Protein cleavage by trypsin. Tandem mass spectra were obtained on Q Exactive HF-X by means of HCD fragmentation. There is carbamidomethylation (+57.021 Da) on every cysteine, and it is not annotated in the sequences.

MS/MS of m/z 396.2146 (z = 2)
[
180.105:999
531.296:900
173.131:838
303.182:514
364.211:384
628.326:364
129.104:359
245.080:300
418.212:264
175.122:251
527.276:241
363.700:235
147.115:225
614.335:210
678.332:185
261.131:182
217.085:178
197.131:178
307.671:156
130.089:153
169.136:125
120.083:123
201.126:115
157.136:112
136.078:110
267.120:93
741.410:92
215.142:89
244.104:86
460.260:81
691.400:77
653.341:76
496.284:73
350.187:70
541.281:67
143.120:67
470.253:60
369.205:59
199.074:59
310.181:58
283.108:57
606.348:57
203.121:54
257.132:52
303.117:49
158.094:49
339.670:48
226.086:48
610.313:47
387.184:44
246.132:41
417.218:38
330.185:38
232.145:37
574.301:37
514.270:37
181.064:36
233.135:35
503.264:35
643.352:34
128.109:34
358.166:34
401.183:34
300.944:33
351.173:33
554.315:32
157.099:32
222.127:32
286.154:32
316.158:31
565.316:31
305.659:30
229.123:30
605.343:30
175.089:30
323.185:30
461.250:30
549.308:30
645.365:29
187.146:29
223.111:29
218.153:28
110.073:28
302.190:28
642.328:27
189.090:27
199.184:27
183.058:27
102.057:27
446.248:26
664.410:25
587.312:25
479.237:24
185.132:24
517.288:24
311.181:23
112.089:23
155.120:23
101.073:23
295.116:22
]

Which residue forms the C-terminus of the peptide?
It is arginine (R).

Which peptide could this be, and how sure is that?
LM[Oxidation]LDGAR
Confidence: confident, 99%

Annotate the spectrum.
112.09	imm(R-NH3)
158.09	y1-NH3
175.12	y1
197.13	b2-CH4SO
233.14	a2
261.13	b2
286.15	y3-NH3
303.18	y3
307.67	y6-CH4SO++
339.67	y6++
364.21	parent-CH4SO++
401.18	y4-NH3
418.21	y4
514.27	y5-NH3
531.30	y5
614.34	y6-CH4SO
678.33	y6
Looks chimeric with: SLDEITGTGHR (3+, m/z 395.87): b2 201.13, y3 369.21, y4 470.25, y5 527.28, y6 628.33, y7 741.41